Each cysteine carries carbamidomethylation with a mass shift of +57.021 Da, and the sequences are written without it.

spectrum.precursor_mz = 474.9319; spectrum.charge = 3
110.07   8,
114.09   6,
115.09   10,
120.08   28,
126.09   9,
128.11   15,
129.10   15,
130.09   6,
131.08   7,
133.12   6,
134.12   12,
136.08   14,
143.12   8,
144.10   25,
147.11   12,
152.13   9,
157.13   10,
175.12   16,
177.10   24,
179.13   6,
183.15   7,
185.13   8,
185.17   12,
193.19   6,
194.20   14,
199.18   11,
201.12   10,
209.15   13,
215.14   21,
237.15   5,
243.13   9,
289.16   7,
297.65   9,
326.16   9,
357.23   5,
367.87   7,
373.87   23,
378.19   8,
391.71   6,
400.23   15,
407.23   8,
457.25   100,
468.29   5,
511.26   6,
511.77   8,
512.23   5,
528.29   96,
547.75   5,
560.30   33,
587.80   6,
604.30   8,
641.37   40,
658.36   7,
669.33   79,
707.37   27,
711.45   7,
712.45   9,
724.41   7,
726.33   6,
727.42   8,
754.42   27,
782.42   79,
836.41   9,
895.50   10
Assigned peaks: 175.12 (y1 +R); 400.23 (y4 +GPA); 457.25 (y5 +G); 528.29 (y6 +A); 641.37 (y7 +I); 511.26 (b5); 669.33 (b7 +TG); 782.42 (b8 +I); 391.71 (b8^2); 895.50 (b9 +I); 297.65 (b6-18^2); 326.16 (b7-18^2); 754.42 (a8); 157.13 (internal-IA-28); 185.13 (internal-IA)
Likeliest peptide: RAPEGTGIIAGGPAR (0.99)
Modified residues: none
Elemental formula: C60H103N21O19
Mass error: -0.0 ppm
Share of listed intensity explained: 49%
Backbone bonds with an ion: 7 of 14
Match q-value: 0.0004

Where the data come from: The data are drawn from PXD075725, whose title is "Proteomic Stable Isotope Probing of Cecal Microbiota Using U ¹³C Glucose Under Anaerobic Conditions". Proteomic stable isotope probing was used to identify active members of mouse cecal microbiota that assimilate carbon from glucose. Cecal microbiota were incubated anaerobically in deoxygenated M9 medium with 100% U-13C glucose, and proteins were analysed by metaproteomics to measure 13C incorporation. Proteins extracted from anaerobic cultures, FASP trypsin digestion (30 kDa filters), desalted; 1 µg peptides on XSelect CSH C18 nanoLC, 90 min gradient, Orbitrap Fusion DDA, HCD MS2 at 30,000 resolution, 5 m/z isolation window. Recorded for this sample: organism: mouse cecal microbiota; treatment: 100% U-13C glucose labelling; medium: deoxygenated M9 medium with 0.3 g/L sodium thioglycolate; setting: anaerobic incubation. Proteins were digested with trypsin. Which instrument and fragmentation? Orbitrap Fusion Lumos and HCD.